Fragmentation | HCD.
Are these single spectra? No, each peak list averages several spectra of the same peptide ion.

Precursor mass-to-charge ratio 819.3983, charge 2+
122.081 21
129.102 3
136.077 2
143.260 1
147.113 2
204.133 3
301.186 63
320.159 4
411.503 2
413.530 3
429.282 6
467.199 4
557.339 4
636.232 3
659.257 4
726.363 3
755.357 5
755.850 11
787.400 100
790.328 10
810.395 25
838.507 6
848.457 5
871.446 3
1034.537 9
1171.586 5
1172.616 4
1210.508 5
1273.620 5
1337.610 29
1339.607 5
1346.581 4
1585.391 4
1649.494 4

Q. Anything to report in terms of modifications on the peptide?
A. Yes, this peptide has oxidation on M4.

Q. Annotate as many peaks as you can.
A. 147.113: y1 | 204.133: y2 | 301.186: y3 | 429.282: y4 | 557.339: y5 | 848.457: y7 | 1034.537: y8 | 1171.586: y9 | 320.159: b3 | 467.199: b4 | 790.328: b6 | 1337.610: b10 | 1273.620: b10-CH4SO | 129.102: a2 | 787.400: parent-CH4SO^2 | 810.395: parent-H2O^2 | 136.077: Y immonium

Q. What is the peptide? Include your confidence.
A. VGYM(+15.99)HWYQQKPGK
Conf.: 0.99

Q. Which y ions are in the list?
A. y1, y2, y3, y4, y5, y7, y8 and y9.